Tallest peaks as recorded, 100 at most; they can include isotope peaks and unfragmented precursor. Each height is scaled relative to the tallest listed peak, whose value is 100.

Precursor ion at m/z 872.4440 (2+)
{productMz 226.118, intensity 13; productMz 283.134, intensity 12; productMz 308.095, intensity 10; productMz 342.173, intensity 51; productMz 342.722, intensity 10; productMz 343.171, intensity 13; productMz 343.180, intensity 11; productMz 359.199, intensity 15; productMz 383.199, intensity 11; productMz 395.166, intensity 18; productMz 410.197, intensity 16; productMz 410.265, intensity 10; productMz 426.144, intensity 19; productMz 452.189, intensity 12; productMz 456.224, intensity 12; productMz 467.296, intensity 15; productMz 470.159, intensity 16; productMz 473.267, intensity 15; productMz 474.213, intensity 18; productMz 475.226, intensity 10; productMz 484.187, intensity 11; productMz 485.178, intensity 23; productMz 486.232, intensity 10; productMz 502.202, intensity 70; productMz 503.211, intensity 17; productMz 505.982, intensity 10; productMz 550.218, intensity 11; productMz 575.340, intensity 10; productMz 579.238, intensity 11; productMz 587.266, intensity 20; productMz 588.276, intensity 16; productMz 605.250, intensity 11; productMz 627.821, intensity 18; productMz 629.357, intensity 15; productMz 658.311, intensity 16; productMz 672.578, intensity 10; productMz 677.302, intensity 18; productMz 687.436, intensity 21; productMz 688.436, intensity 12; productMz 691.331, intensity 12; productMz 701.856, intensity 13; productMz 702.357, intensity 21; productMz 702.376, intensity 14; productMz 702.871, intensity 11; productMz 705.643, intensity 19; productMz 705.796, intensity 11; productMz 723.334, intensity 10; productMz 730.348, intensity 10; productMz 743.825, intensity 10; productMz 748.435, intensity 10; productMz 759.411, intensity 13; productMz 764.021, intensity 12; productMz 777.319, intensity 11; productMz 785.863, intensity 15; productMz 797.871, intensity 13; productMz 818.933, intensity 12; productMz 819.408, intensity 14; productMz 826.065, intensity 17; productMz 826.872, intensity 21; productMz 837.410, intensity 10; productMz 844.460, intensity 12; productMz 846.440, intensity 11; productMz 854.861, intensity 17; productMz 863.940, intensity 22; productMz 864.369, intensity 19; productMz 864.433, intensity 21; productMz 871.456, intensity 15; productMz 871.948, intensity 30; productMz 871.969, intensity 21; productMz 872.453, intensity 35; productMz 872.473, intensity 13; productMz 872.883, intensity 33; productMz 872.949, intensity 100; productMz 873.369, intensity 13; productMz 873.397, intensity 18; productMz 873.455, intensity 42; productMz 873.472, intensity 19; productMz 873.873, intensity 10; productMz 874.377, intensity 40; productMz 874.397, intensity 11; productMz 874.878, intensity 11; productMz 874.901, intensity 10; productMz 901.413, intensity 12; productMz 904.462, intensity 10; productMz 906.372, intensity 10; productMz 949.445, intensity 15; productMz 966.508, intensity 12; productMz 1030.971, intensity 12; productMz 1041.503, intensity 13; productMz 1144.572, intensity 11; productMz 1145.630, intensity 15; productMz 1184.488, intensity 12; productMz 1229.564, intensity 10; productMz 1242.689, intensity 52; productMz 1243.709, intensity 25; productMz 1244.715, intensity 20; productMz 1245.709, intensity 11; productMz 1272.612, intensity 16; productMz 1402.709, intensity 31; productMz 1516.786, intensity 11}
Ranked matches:
- NNLC(+57.02)PSGSNIISNLLK: probable
PTMs: carbamidomethylation on C4 | Molecular formula: C73H126N22O25S | Backbone bonds with an ion: 4 of 15 | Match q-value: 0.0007 | Neutral mass: 1742.873 Da | Stretches of unproven order: N1-L3, S6-I10, I11-K16
Fragment annotation: 342.173 = b3, 343.180 = b3 isotope, 484.187 = b4-H2O, 485.178 = b4-NH3, 502.202 = b4, 687.436 = y6, 688.436 = y6 isotope, 701.856 = y13++, 702.357 = y13++ isotope, 863.940 = precursor-NH3++, 1145.630 = y11, 1242.689 = y12, 1402.709 = y13

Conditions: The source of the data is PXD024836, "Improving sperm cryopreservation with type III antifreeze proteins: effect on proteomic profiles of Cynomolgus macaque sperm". The proteins were cleaved with trypsin. Run on timsTOF Pro.